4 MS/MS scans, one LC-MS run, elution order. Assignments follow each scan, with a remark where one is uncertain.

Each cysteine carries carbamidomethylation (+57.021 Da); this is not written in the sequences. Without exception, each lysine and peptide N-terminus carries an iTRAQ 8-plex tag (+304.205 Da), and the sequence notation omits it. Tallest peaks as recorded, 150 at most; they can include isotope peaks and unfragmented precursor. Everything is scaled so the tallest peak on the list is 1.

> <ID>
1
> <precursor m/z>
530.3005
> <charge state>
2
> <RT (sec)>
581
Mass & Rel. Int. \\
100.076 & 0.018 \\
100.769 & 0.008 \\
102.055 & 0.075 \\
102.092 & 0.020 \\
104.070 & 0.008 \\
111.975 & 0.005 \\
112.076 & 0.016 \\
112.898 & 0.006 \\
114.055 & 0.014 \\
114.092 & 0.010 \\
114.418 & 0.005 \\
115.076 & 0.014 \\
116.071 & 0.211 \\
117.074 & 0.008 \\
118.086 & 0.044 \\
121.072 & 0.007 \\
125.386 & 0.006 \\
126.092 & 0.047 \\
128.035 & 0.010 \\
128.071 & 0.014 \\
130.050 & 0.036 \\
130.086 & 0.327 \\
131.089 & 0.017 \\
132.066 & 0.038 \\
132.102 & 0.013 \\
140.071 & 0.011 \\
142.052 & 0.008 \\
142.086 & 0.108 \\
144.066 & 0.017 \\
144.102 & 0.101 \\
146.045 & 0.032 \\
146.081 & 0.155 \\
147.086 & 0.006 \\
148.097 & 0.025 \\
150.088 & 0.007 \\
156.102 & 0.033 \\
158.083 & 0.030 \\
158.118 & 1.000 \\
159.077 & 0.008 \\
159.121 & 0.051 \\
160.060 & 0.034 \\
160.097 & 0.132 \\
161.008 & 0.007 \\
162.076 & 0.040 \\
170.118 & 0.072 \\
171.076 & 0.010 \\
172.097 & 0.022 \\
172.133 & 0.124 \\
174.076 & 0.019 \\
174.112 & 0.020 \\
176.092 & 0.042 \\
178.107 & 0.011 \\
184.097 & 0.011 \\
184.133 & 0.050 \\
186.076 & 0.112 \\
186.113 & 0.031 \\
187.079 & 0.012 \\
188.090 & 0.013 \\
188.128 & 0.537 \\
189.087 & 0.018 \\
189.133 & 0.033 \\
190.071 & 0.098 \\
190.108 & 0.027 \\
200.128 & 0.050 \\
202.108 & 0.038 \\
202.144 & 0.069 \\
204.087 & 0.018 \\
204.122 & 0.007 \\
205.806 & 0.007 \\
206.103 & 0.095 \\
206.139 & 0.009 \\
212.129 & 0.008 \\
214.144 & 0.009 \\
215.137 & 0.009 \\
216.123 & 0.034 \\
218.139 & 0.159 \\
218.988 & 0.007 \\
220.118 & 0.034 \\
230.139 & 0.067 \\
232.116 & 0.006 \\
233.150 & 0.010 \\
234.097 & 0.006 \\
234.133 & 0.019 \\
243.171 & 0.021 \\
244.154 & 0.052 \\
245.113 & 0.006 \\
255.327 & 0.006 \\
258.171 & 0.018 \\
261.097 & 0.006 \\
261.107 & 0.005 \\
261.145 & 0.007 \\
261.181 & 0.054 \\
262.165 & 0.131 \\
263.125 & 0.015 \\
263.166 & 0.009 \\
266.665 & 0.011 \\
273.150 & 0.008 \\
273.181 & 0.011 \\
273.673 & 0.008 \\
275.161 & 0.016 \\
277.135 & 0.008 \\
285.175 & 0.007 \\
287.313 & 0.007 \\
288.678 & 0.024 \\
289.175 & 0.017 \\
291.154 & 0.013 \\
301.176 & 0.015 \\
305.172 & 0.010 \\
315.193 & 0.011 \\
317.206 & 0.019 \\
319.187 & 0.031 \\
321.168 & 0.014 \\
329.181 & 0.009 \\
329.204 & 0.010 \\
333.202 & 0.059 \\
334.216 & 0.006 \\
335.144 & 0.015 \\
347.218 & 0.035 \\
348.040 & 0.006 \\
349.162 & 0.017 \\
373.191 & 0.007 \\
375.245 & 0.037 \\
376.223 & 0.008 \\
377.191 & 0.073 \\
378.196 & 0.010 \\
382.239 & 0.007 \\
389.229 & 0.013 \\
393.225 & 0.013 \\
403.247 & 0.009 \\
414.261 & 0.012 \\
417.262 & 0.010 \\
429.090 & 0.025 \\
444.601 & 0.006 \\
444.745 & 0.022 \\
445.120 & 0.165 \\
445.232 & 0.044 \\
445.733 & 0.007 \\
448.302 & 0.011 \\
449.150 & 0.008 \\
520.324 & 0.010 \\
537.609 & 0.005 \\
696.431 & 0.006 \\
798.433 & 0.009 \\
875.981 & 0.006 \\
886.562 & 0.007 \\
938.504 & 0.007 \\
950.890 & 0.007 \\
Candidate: not identified

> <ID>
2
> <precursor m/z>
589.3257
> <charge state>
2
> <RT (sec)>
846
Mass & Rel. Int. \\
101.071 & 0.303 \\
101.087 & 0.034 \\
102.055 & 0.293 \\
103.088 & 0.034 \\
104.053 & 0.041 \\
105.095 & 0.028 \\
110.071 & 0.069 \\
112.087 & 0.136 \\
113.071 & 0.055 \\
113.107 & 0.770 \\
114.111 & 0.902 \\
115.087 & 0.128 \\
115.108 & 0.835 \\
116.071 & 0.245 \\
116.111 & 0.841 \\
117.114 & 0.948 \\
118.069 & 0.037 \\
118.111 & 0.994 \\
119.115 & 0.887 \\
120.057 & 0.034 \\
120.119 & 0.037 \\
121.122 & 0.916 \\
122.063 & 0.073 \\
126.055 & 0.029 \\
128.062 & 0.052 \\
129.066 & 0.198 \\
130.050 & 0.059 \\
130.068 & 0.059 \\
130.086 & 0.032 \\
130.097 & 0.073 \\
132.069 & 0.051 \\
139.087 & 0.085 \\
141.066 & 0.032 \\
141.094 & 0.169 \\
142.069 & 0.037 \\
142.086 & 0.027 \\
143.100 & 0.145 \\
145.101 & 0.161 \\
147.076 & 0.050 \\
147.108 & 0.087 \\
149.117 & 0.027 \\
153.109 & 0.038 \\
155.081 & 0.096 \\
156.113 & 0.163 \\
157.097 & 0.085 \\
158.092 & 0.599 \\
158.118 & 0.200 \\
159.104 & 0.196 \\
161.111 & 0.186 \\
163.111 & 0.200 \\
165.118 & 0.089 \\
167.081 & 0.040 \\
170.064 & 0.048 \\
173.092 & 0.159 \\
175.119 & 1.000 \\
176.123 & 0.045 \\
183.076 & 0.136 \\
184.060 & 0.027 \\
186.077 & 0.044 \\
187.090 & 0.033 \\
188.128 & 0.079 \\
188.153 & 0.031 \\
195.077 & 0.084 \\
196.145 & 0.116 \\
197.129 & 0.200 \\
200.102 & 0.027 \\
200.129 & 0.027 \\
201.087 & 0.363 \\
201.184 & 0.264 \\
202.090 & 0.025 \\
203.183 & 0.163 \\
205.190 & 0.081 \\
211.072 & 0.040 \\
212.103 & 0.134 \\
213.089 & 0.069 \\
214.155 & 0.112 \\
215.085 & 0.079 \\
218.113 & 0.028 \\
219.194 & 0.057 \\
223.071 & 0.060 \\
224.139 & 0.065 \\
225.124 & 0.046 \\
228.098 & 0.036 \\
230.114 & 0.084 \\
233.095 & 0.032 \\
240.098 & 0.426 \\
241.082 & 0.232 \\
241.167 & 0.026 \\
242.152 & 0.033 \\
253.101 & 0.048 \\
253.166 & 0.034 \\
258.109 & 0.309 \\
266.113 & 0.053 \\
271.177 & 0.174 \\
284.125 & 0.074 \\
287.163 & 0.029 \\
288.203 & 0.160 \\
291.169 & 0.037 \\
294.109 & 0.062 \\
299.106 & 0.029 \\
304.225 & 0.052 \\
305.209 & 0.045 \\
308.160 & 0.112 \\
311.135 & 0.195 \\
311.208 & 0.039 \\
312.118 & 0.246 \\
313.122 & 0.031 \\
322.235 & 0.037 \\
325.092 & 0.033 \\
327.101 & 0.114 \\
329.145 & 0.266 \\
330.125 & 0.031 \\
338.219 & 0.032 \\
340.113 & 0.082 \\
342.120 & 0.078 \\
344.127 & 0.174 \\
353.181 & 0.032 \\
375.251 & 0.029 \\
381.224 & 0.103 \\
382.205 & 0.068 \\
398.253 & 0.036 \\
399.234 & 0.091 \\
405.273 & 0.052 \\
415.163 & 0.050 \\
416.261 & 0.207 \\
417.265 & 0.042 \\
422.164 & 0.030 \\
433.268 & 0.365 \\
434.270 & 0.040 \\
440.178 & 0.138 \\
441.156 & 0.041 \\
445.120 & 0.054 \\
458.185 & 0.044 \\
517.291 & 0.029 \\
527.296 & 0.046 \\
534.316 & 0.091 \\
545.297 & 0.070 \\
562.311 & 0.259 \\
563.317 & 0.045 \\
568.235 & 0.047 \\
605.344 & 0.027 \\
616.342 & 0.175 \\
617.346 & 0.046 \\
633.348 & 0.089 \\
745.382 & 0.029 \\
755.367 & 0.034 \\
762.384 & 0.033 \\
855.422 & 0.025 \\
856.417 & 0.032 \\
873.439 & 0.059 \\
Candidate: QEAEQLR
Match confidence: fairly confident
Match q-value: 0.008
What each peak is: y1 (175.119) | reporter ion (118.111) | reporter ion (117.114) | reporter ion (121.122) | reporter ion (114.111) | reporter ion (119.115) | reporter ion (116.111) | reporter ion (115.108) | reporter ion (113.107) | y1-NH3 (158.092) | b1 (433.268) | Imm-Q (101.071) | Imm-E (102.055) | int AEQ (329.145) | b2 (562.311) | int EAE-H2O (312.118) | y3 (416.261) | int AEQ-H2O (311.135) | y5 (616.342) | y2-NH3 (271.177) | y2 (288.203) | Imm-R-NH3 (112.087) | a2 (534.316) | y3-NH3 (399.234) | b3 (633.348) | y4 (545.297) | a1 (405.273) | y4-H2O (527.296) | y5 13C (617.346) | whole tag (305.209) | y1 13C (176.123) | b2 13C (563.317) | int EAEQ (458.185) | y3 13C (417.265) | b1 13C (434.270) | reporter ion (120.119) | y3-H2O (398.253) | b4 (762.384) | int EAE (330.125) | int EAE-H2O 13C (313.122) | y6 (745.382) | a3 (605.344)

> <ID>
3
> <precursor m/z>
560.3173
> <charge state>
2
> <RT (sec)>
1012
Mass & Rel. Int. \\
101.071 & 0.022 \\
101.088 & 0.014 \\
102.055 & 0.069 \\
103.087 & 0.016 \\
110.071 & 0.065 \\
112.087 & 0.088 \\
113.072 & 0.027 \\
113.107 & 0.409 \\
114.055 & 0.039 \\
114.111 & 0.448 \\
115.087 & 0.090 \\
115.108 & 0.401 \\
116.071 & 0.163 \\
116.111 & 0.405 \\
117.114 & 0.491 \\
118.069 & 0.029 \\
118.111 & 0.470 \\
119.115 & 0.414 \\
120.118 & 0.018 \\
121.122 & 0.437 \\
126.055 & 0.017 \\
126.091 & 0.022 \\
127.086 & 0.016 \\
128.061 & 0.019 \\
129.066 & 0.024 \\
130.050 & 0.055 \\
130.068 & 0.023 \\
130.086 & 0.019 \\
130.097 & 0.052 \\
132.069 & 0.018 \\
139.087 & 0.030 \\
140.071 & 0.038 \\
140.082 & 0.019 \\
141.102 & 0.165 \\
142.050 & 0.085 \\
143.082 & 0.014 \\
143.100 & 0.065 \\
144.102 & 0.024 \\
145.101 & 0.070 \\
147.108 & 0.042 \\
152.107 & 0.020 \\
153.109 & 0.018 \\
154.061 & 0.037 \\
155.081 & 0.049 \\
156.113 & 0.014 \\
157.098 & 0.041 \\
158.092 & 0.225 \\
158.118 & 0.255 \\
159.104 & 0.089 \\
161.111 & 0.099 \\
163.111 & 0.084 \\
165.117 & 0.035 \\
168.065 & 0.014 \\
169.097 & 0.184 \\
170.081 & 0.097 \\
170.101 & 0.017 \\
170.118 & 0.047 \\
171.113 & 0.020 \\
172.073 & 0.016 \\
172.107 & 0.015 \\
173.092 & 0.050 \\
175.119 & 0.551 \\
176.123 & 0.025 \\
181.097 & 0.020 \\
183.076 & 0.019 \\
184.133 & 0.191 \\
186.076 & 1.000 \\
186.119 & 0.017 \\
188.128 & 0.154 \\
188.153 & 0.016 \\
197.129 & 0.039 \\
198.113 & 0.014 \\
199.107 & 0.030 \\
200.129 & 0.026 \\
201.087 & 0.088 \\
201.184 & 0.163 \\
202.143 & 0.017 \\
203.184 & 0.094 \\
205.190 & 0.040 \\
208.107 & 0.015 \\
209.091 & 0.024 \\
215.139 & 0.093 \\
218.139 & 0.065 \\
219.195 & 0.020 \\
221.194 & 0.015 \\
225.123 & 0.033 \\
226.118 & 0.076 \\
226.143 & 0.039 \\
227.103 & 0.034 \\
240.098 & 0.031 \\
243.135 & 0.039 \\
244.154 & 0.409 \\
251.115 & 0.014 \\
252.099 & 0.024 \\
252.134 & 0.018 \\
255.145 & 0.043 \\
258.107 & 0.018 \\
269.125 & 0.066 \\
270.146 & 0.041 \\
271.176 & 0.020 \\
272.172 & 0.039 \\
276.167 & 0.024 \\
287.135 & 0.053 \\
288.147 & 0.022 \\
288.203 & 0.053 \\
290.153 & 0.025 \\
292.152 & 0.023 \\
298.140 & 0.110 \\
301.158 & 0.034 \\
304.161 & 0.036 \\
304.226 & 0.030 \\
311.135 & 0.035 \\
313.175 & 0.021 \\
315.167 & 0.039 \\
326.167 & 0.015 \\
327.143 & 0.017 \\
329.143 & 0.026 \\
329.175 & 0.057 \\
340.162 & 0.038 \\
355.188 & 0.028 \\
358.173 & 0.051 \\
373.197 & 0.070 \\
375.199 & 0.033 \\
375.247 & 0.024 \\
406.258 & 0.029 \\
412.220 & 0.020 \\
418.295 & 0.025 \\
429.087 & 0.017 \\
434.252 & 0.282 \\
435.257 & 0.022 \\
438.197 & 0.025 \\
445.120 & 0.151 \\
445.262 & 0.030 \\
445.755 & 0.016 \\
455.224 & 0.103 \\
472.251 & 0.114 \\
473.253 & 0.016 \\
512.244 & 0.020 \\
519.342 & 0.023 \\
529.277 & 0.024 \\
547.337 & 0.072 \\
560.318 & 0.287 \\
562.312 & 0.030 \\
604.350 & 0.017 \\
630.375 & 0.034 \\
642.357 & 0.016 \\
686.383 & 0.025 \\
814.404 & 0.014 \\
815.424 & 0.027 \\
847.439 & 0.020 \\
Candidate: ELTPAER
Match confidence: fairly confident
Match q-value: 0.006
What each peak is: y1 (175.119) | reporter ion (117.114) | reporter ion (118.111) | reporter ion (114.111) | reporter ion (121.122) | reporter ion (119.115) | reporter ion (113.107) | reporter ion (116.111) | reporter ion (115.108) | p^2 (560.318) | b1 (434.252) | y1-NH3 (158.092) | y4 (472.251) | int PAE (298.140) | y4-NH3 (455.224) | Imm-R-NH3 (112.087) | b2 (547.337) | Imm-E (102.055) | y2-NH3 (287.135) | y3-NH3 (358.173) | int TPA (270.146) | y2 (304.161) | b3-H2O (630.375) | y3 (375.199) | a1 (406.258) | y6 (686.383) | y1 13C (176.123) | a2 (519.342) | b1 13C (435.257) | reporter ion (120.118) | int TPA-H2O (252.134) | y4 13C (473.253)

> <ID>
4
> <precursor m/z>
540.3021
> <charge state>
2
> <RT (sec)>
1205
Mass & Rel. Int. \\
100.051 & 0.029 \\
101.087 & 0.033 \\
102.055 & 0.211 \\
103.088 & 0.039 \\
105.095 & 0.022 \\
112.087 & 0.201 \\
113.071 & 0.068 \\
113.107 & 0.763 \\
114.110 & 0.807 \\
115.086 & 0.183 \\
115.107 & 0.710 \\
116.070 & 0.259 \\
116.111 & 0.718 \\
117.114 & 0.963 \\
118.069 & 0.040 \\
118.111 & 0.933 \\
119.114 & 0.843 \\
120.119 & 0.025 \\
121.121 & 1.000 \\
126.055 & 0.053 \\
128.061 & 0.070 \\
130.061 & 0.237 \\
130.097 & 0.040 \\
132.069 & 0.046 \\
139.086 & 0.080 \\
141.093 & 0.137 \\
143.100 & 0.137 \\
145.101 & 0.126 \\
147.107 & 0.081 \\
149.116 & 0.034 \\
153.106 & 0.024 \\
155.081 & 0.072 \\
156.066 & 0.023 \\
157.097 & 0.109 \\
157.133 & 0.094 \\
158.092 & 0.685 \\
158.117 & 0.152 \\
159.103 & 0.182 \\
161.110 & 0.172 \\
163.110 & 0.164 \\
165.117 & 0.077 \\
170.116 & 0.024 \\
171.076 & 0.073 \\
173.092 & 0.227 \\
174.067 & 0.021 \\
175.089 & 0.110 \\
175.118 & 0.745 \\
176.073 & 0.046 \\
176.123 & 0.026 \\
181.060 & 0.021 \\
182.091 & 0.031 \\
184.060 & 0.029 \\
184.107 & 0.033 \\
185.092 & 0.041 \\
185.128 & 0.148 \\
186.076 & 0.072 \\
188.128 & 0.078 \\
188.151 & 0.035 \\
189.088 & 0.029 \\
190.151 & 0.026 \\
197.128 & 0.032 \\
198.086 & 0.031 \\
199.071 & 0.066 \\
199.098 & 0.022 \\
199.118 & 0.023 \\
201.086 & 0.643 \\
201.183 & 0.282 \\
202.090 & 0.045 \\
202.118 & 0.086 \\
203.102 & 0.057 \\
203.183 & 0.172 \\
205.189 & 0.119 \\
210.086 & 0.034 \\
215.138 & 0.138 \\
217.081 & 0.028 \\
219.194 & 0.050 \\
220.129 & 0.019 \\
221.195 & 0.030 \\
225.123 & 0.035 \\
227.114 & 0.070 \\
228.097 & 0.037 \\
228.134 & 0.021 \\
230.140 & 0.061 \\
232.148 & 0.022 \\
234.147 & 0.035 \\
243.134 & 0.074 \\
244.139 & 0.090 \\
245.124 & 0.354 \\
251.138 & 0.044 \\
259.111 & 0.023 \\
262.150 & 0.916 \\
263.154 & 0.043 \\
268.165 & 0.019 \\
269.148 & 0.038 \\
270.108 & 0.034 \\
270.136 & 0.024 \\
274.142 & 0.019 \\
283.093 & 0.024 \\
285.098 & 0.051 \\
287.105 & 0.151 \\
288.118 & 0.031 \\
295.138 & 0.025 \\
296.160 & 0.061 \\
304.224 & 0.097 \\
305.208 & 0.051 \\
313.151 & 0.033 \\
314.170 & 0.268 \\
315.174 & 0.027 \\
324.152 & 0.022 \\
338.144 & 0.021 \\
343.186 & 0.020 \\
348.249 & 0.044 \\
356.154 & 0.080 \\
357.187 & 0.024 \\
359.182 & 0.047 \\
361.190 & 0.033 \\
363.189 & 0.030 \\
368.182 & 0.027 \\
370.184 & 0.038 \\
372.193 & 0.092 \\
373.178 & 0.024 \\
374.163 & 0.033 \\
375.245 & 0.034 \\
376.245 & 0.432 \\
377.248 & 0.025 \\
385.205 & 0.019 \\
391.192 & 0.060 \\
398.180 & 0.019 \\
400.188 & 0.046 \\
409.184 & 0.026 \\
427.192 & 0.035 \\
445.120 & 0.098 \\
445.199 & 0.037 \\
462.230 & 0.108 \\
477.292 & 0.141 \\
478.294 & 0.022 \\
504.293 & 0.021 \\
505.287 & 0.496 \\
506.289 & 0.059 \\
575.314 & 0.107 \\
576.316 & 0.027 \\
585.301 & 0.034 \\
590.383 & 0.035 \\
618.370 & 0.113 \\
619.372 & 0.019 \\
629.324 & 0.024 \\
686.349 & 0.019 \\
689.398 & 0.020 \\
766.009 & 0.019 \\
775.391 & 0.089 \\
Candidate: AELAESR
Match confidence: fairly confident
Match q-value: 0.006 | Protein match: Tropomyosin alpha-3 chain (Tpm3, Q63610)
What each peak is: reporter ion (121.121) | reporter ion (117.114) | reporter ion (118.111) | y2 (262.150) | reporter ion (119.114) | reporter ion (114.110) | reporter ion (113.107) | y1 (175.118) | reporter ion (116.111) | reporter ion (115.107) | y1-NH3 (158.092) | b2 (505.287) | b1 (376.245) | y2-NH3 (245.124) | int ELA (314.170) | Imm-E (102.055) | Imm-R-NH3 (112.087) | a2 (477.292) | b3 (618.370) | y4 (462.230) | y5 (575.314) | y2-H2O (244.139) | int ELA-H2O (296.160) | y3 (391.192) | b2 13C (506.289) | whole tag (305.208) | a1 (348.249) | y2 13C (263.154) | y4-NH3 (445.199) | a3 (590.383) | int AES-H2O (270.108) | y3-NH3 (374.163) | int AES (288.118) | int ELA 13C (315.174) | y5 13C (576.316) | y1 13C (176.123) | reporter ion (120.119) | b1 13C (377.248) | y3-H2O (373.178) | a2 13C (478.294) | b3 13C (619.372) | y6-H2O (686.349)

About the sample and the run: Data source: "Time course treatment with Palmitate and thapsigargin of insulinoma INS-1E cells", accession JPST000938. Derived from Rattus rattus. The peptides come from proteins digested with trypsin. The fragmentation method was HCD, and the measurements were made on LTQ Orbitrap Velos.